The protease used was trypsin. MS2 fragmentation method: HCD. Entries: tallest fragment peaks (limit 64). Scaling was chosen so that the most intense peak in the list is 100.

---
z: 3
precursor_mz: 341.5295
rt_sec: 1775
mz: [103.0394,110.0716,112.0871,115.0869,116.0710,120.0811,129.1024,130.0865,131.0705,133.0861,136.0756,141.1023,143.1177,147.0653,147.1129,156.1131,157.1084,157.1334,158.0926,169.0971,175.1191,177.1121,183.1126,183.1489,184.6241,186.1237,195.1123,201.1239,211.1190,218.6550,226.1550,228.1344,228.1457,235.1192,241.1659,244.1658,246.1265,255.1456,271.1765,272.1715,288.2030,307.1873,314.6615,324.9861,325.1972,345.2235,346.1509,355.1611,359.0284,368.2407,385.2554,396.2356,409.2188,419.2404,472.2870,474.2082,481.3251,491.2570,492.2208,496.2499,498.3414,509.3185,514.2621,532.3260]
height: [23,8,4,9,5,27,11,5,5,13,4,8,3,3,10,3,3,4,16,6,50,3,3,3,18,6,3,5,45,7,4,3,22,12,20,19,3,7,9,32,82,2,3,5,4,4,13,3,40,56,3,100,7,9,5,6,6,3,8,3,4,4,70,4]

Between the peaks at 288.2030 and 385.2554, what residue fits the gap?
Gap: 97.0524 | Match: proline (P) | Residue mass: 97.0528

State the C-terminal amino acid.
The residue is arginine (R).

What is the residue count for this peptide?
8 residues long.

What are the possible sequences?
* KKDHEPLR (98%)

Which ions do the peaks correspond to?
y1 +R 175.1191, y2 +L 288.2030, y3 +P 385.2554, b2++ +KK 129.1024, b4++ +DH 255.1456, y1-H2O 157.1084, y1-NH3 158.0926, y2-NH3 271.1765, imm H 110.0716, imm R-NH3 112.0871

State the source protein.
Fanconi anemia group J protein (BRIP1, Q9BX63, Homo sapiens), residues 432 to 439.

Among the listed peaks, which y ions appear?
y1, y2 and y3.

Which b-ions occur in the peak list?
b2 and b4.

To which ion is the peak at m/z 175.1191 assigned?
The peak at m/z 175.1191 is the ion y1, which here means the last residue (R), charge 1+.